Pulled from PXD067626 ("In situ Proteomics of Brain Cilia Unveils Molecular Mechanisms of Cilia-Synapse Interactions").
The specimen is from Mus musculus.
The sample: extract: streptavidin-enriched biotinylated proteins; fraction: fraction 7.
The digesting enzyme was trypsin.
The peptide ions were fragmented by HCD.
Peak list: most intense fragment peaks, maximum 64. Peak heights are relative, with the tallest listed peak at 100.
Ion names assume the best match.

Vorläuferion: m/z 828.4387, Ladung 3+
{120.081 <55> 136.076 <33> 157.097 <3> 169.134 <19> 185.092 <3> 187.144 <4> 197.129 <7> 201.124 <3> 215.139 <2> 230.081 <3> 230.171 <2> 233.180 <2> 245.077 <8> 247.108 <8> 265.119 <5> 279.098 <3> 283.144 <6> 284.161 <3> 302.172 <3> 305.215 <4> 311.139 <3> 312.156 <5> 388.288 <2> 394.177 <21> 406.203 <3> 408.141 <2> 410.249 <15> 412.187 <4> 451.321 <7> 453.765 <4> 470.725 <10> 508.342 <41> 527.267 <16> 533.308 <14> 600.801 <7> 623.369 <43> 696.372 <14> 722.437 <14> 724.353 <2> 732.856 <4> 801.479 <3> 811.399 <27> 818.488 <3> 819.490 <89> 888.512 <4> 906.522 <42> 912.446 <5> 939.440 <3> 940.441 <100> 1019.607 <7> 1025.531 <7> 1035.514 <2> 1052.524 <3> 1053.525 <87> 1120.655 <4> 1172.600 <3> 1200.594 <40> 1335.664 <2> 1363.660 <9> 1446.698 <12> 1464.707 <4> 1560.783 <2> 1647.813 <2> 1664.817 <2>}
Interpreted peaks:
immonium F: 120.081
immonium Y: 136.076
int. SP-CO: 157.097
int. PV-CO: 169.134
int. SP: 185.092
int. TL-CO: 187.144
int. PV: 197.129
int. LS: 201.124
int. TL: 215.139
int. DE: 245.077
int. YT-H2O: 247.108
int. YT: 265.119
int. YD: 279.098
int. FY-CO: 283.144
int. SPV: 284.161
int. TLS: 302.172
tag ion: 305.215
int. FY: 311.139
int. PVD: 312.156
int. FYT-H2O: 394.177
int. YDE: 408.141
y(5)²⁺: 410.249
int. FYT: 412.187
y(1): 451.321
y(6)²⁺: 453.765
y(2): 508.342
b(2): 533.308
y(3): 623.369
b(3): 696.372
y(4): 722.437
y(5)-H2O: 801.479
b(4): 811.399
y(5): 819.490
y(6)-H2O: 888.512
y(6): 906.522
a(5): 912.446
b(5): 940.441
y(7): 1019.607
a(6): 1025.531
b(6)-H2O: 1035.514
b(6): 1053.525
y(8): 1120.655
a(7): 1172.600
b(7): 1200.594
a(8): 1335.664
b(8): 1363.660
b(9)-H2O: 1446.698
b(9): 1464.707
b(11): 1664.817
Proposed peptide: (+304.21)-PMYDEIFYTLSPVDGK(+304.21) 0.99
Mods: a TMTpro tag on the N-terminus and a TMTpro tag on K16
Mass error: -0.3 ppm
Bonds covered: 14 of 15
Protein: EH domain-containing protein 3 (Ehd3, Q9QXY6)
Protein positions: 446-461